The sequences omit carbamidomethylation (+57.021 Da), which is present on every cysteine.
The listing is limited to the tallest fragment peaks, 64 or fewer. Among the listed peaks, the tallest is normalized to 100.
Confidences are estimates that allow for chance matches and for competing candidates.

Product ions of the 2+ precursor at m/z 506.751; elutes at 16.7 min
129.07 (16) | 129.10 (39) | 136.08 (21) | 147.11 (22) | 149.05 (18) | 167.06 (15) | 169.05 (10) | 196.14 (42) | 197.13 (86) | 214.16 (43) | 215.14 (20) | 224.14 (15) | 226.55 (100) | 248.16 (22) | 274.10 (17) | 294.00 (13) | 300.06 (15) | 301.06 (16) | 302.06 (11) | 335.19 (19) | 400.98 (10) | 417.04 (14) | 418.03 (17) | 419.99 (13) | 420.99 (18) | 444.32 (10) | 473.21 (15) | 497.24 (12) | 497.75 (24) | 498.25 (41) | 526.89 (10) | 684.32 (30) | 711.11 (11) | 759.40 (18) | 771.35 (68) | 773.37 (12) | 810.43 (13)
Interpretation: QISGEYSTK
P(correct): 99%
PTMs: none | Formula: C43H69N11O17 | Calculated mass: 1011.4873 Da | Matched intensity: 42% | Backbone bonds with an ion: 6 of 8 | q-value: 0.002 | Precursor neutral mass: 1011.487 Da
Annotated peaks:
771.35 y_7
214.16 a_2
498.25 y_4
129.10 y_1-H2O
684.32 y_6
497.75 prec-H2O 2+
248.16 y_2
147.11 y_1
136.08 imm Y
335.19 y_3
274.10 int(SGE)
224.14 b_2-H2O
497.24 b_5-H2O

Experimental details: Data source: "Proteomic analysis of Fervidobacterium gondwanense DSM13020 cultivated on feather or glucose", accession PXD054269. Derived from Fervidobacterium gondwanense DSM 13020. The digestion used trypsin. The mass spectrometer was Orbitrap Exploris 480.